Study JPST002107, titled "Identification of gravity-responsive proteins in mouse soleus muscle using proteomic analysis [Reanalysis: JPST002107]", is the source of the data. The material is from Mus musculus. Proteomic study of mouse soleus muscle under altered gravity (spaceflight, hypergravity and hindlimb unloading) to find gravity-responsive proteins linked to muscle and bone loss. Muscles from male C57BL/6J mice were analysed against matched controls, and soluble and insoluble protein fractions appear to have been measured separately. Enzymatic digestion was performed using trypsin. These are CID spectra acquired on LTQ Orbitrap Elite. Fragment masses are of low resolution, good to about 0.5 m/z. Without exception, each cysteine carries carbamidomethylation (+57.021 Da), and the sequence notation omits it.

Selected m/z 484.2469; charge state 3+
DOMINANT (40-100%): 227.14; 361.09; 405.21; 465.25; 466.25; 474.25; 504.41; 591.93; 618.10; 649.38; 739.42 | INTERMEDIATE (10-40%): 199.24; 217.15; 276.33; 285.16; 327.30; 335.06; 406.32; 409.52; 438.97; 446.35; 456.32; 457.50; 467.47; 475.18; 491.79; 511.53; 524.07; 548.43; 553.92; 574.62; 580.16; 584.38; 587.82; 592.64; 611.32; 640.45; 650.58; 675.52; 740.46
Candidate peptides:
1. TDQFLRDAVETR (0.99)
Mods: none
Intensity explained: 29%
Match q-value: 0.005
Organism: Mus musculus
Residues whose order the peaks leave open: F4-D7, T11-R12
Peak annotations: {"b2": 217.15, "y2": 276.33, "b3-H2O": 327.30, "y3": 405.21, "b7(2+)": 438.97, "b8(2+) or b4-H2O": 474.25, "y4": 504.41, "b9(2+)": 524.07, "y9(2+)": 553.92, "y10(2+)": 618.10, "y11(2+)": 675.52}